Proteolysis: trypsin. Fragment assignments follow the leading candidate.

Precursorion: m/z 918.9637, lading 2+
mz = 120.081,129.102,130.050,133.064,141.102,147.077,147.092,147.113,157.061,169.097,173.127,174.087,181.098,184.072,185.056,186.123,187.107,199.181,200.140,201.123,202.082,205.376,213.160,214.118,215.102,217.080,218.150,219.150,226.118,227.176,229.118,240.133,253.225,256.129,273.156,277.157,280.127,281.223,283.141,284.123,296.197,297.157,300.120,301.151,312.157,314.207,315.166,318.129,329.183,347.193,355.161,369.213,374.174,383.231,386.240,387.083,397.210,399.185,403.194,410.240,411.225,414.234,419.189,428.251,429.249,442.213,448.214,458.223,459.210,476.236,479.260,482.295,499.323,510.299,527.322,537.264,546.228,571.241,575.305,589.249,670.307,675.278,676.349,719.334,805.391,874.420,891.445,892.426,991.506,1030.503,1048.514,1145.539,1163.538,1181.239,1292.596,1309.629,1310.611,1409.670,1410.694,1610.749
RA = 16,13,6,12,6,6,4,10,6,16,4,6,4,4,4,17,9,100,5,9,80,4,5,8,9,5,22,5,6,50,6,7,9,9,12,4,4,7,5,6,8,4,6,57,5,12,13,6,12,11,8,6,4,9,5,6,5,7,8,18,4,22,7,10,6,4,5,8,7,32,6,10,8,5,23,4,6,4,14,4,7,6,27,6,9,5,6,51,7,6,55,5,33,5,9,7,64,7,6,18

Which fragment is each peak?
199.181: a2, 202.082: int(SN), 1310.611: y12, 301.151: int(SNV), 1048.514: y10, 892.426: y8, 227.176: b2, 1163.538: y11, 476.236: y4, 676.349: y6, 527.322: b5, 218.150: y2, 414.234: int(ISNV), 1610.749: y15, 410.240: b4-H2O, 186.123: int(NV-CO), 120.081: Imm-F, 169.097: int(VS-H2O), 575.305: y5, 129.102: y1-H2O, 315.166: int(ISN), 314.207: b3, 329.183: y3-H2O, 347.193: y3, 428.251: b4, 147.113: y1, 187.107: int(VS), 805.391: y7, 1292.596: y12-H2O, 201.123: y2-NH3, 499.323: a5, 214.118: int(NV), 296.197: b3-H2O, 458.223: y4-H2O, 1409.670: y13, 991.506: y9, 459.210: y4-NH3, 229.118: int(VQ[+0.9840]), 300.120: int(SET-H2O), 1030.503: y10-H2O, 318.129: int(SET), 174.087: int(SN-CO), 874.420: y8-H2O, 1145.539: y11-H2O, 200.140: y2-H2O, 510.299: b5-NH3, 283.141: int(SNV-H2O), 217.080: int(SE), 297.157: int(ISN-H2O), 411.225: b4-NH3, 184.072: int(SN-H2O)

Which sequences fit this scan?
LISNVFDGVSETVQ[+0.9840]Q[+0.9840]AK - 99%